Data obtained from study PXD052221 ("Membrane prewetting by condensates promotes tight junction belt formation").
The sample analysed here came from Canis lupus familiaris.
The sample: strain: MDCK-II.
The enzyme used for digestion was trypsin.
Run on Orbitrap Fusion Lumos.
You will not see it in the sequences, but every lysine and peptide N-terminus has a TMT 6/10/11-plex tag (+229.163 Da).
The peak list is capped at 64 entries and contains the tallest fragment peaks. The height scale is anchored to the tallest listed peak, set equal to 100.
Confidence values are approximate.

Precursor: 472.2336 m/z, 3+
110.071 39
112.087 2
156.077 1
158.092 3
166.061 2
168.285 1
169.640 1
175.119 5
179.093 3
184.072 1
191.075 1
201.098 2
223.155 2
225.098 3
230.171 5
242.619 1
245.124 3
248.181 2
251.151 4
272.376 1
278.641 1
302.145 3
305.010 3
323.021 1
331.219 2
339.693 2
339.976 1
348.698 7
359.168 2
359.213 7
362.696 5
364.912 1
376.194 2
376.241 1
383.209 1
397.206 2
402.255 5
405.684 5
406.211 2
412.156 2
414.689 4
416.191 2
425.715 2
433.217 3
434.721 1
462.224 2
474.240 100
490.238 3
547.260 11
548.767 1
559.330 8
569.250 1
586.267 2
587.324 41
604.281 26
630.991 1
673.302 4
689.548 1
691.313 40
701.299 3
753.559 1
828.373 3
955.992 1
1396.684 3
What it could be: {"EDIHSGGGGGGSR": 0.99}
Chemical formula: C53[13C]4H92N19[15N]O22; Share of listed intensity explained: 86%; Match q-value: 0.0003; Measured neutral mass: 1413.679 Da; Residues the ladder does not order: G11-S12
Matched peaks: 175.119 [y1] | 376.194 [y4] | 433.217 [y5] | 490.238 [y6] | 547.260 [y7] | 604.281 [y8] | 691.313 [y9] | 828.373 [y10] | 414.689 [y10(2+)] | 359.213 [b1] | 474.240 [b2] | 587.324 [b3] | 362.696 [b4(2+)] | 406.211 [b5(2+)] | 434.721 [b6(2+)] | 548.767 [b10(2+)] | 158.092 [y1-NH3] | 245.124 [y2-NH3] | 302.145 [y3-NH3] | 359.168 [y4-NH3] | 416.191 [y5-NH3] | 586.267 [y8-H2O] | 673.302 [y9-H2O] | 405.684 [y10-H2O(2+)] | 462.224 [y11-H2O(2+)] | 397.206 [b5-H2O(2+)] | 425.715 [b6-H2O(2+)] | 331.219 [a1] | 559.330 [a3] | 223.155 [int(IH-CO)] | 225.098 [int(HS)] | 251.151 [int(IH)] | 110.071 [Imm-H] | 112.087 [Imm-R-NH3] | 230.171 [intact tag]